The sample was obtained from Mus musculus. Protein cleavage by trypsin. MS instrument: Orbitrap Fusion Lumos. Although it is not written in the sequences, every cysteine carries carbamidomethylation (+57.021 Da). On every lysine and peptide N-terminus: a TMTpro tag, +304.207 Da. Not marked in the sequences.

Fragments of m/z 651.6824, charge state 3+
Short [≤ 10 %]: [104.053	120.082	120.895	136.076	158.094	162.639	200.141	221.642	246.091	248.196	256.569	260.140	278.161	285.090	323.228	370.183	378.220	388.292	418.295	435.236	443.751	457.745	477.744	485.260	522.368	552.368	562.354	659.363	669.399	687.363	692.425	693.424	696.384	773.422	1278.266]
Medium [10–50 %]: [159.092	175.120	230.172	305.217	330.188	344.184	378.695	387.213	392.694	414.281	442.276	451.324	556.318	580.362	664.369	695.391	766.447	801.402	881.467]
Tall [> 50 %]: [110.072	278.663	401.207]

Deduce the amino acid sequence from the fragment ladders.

Precursor record: m/z 651.6824 | charge 3+ | neutral mass 1952.025 Da.

Starting from water plus a proton (19.018), the y series reads from the C-terminus:
y1 451.324: +432.306 = K(+304.21)
y2 580.362: +129.038 = E
y3 695.391: +115.029 = D
y4 881.467: +186.076 = W
Step from the final y ion to the whole peptide (MH+): 1071.57 = a stretch that the mass alone does not identify

b ions: N-terminus first, starting mass one proton (1.007):
b1 442.276: +441.269 = H with the terminal +304.21
b2 556.318: +114.042 = N
b3 687.363: +131.045 = M
b4 801.402: +114.039 = N

Across the two ladders, b 801.402 to the complement of y 881.467: 271.17 = a stretch that the mass alone does not identify

So far the sequence reads HNMN{271.17}WDEK, with masses in place of the unread parts.

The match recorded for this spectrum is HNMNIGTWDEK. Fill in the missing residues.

271.17: IGT, 271.153 by calculation
The peptide's calculated mass is 1952.007 Da.

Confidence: confident, 99%
Fragment assignments: y1 = 451.324 | y2 = 580.362 | y3 = 695.391 | y4 = 881.467 | b1 = 442.276 | b1++ = 221.642 | b2 = 556.318 | b2++ = 278.663 | b3 = 687.363 | b3++ = 344.184 | b4 = 801.402 | b4++ = 401.207 | b5++ = 457.745 | y2-H2O = 562.354 | b4-NH3++ = 392.694 | b6-NH3++ = 477.744 | a1 = 414.281 | a3 = 659.363 | int NM = 246.091 | Imm-M = 104.053 | Imm-H = 110.072 | Imm-W = 159.092 | tag ion = 305.217